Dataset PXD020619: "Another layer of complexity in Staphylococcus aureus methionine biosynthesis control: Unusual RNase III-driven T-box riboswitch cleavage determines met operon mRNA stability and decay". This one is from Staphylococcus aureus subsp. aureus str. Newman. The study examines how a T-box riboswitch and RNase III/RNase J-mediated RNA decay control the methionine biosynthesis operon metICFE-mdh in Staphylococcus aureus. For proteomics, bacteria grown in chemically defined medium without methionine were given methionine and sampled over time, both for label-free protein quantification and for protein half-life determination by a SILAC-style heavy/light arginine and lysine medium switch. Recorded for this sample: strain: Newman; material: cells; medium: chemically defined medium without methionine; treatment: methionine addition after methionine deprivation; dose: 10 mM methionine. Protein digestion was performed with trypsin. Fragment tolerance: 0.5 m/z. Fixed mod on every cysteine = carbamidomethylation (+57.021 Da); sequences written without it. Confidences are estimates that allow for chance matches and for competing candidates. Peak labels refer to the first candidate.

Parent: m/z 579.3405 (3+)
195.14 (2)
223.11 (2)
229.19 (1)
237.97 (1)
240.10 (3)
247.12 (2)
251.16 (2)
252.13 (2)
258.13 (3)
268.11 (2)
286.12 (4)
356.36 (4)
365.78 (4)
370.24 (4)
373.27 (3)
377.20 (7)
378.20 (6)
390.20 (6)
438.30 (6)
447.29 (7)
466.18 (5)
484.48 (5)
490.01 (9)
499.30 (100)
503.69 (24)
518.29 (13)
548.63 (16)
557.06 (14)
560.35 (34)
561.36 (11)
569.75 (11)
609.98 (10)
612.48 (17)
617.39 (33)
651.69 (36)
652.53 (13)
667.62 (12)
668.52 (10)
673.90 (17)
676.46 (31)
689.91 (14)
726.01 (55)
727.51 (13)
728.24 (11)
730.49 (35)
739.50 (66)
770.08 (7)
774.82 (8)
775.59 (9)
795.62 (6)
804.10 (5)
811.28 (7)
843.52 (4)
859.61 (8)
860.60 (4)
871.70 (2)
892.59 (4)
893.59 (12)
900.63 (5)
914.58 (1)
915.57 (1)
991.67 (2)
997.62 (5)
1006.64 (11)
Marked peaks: y2-H2O (258.13) | y6^2 (365.78) | b7^2 (370.24) | y3-NH3 (373.27) | y3 (390.20) | b9-H2O^2 (438.30) | b9^2 (447.29) | y9^2 (499.30) | b10^2 (503.69) | y4 (518.29) | b11^2 (560.35) | b12^2 (609.98) | y5 (617.39) | b13^2 (673.90) | y6 (730.49) | b7 (739.50) | b15^2 (795.62) | y7 (843.52) | b9 (893.59) | y8 (900.63) | y9 (997.62) | b10 (1006.64)
Leading candidate: RLLDLGAPGIIVQNEK
P(correct): 99%
Modified residues: none
Formula: C77H134N22O23
Calculated mass: 1734.9992 Da
Mass error: +0.3 ppm
Bond coverage: 8 of 15
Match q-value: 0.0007
Neutral mass: 1735.000 Da
Residues whose order the peaks leave open: R1-A7, N14-E15